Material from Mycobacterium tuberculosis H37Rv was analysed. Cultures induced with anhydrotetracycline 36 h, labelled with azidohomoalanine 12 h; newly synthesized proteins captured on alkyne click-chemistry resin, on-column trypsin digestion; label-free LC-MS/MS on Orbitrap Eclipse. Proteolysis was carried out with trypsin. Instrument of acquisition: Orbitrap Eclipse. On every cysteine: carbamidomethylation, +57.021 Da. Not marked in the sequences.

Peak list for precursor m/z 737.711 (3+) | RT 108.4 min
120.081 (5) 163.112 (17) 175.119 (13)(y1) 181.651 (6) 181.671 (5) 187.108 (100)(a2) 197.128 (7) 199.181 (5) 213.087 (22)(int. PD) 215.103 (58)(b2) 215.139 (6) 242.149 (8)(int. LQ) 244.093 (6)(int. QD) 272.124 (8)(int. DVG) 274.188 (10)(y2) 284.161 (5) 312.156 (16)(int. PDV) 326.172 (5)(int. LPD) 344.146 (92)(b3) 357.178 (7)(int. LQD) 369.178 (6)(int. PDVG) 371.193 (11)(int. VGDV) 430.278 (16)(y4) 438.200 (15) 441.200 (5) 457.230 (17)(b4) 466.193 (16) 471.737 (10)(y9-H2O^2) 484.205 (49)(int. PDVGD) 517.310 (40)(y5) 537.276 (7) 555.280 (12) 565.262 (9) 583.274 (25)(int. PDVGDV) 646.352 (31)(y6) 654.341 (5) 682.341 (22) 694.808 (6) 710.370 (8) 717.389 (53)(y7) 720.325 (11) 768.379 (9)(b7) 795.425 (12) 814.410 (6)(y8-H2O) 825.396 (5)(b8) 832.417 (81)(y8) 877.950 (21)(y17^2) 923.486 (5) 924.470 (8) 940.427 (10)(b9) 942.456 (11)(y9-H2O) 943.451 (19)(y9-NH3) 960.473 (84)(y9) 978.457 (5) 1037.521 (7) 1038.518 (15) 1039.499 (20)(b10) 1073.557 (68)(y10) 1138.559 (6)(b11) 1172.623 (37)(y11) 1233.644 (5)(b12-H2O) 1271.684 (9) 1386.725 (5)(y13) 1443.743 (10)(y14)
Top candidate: DVELPDVGDVVLQDAESGVVR
ID confidence: 0.99
Other possibilities: -
Chemical formula: C94H155N25O36
Matched intensity: 81%
Protein match: Uncharacterized protein Rv1480 (Rv1480, P9WLX5)
Location: 234-254